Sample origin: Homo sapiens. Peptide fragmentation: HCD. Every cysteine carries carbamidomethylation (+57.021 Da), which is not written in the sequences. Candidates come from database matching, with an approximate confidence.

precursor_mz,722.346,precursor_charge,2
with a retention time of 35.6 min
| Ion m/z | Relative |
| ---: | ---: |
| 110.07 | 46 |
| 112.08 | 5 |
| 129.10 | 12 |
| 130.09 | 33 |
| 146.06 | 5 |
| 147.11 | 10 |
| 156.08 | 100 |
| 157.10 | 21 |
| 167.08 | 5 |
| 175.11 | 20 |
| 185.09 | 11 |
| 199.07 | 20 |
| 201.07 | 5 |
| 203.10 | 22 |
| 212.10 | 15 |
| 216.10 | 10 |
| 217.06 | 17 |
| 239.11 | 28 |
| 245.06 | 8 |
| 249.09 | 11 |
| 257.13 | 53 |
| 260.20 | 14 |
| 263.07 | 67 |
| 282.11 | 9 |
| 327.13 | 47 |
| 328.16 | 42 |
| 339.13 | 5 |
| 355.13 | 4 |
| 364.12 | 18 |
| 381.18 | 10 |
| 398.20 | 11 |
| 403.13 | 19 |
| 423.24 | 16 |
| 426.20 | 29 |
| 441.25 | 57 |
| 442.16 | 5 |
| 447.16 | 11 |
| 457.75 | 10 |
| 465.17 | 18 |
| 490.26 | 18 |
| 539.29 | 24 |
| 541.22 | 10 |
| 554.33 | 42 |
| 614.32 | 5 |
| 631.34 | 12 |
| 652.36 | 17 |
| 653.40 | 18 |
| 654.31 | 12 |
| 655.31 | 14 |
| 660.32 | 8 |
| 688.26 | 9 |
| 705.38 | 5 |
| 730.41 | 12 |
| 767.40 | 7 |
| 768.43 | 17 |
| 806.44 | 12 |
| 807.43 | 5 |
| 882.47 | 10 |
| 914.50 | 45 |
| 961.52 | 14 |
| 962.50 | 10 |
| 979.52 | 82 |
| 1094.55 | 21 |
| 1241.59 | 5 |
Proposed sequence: TTM[Oxidation]DPNDVILATH
How sure: 99%
Mods: oxidation on M3 | Intensity explained: 68% | Species: Homo sapiens | Order not fixed by the main ion series: none
Peak annotations:
Imm-H 110.07
y1 156.08
a2 175.11
b2-H2O 185.09
b2 203.10
int. PN 212.10
y2-H2O 239.11
int. TM[Oxidation] 249.09
y2 257.13
int. M[Oxidation]D 263.07
int. DPN 327.13
y3 328.16
int. TM[Oxidation]D 364.12
y4-H2O 423.24
int. PNDV 426.20
y4 441.25
int. DPND 442.16
b4-H2O 447.16
b4 465.17
y9++ 490.26
int. PNDVI 539.29
y5 554.33
y6 653.40
y7 768.43
y8 882.47
y9-H2O 961.52
y9-NH3 962.50
y9 979.52
y10 1094.55
y11 1241.59